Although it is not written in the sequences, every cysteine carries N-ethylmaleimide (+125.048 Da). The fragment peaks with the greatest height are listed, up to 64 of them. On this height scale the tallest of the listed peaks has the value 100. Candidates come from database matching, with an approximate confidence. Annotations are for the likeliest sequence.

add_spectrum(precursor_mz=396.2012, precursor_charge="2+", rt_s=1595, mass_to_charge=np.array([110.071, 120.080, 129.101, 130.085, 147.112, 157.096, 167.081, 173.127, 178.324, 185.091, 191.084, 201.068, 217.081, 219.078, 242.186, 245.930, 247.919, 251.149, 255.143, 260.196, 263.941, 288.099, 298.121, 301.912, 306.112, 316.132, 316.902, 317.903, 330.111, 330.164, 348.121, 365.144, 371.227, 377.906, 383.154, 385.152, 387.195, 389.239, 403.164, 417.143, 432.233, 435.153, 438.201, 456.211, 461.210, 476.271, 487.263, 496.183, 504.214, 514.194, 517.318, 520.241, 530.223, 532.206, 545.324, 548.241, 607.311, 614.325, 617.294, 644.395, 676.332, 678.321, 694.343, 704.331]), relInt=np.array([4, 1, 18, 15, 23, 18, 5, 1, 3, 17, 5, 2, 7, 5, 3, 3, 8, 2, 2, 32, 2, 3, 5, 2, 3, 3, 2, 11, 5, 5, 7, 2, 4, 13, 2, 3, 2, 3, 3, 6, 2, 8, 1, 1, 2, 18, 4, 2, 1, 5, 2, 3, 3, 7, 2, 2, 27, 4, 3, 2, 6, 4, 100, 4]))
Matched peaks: {"147.112": "y(1) +K", "260.196": "y(2) +L", "389.239": "y(3) +E", "476.271": "y(4) +S", "607.311": "y(5) +M", "694.343": "y(6) +S", "185.091": "b(2) +PS", "316.132": "b(3) +M", "403.164": "b(4) +S", "532.206": "b(5) +E", "129.101": "y(1)-H2O", "130.085": "y(1)-NH3", "242.186": "y(2)-H2O", "371.227": "y(3)-H2O", "676.332": "y(6)-H2O", "167.081": "b(2)-H2O", "298.121": "b(3)-H2O", "385.152": "b(4)-H2O", "514.194": "b(5)-H2O", "157.096": "a(2)", "504.214": "a(5)", "387.195": "prec-H2O++", "191.084": "SM-CO internal", "201.068": "SM-H2O internal", "217.081": "SE internal", "219.078": "SM internal", "288.099": "SMS-H2O internal", "306.112": "SMS internal", "330.111": "MSE-H2O internal", "330.164": "SEL internal", "348.121": "MSE internal", "435.153": "SMSE internal"}
Suggested sequence: PSMSELK
Confidence in the match: 99%
Bond coverage: 6 of 6
From protein: Guanine nucleotide-binding protein subunit gamma (RHTO0S_27e00540g, A0A061BHN4)
Protein's organism: Rhodotorula toruloides
Order not fixed by the main ion series: none

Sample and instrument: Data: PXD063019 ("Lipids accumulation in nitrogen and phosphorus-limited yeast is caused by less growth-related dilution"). Organisms in this study: Yarrowia lipolytica and Rhodotorula toruloides. Experimental condition: strain: IFO0880; material: cells; method: label-free data-dependent acquisition, Orbitrap Fusion Lumos. The digesting enzyme was trypsin. Fragmentation method: HCD.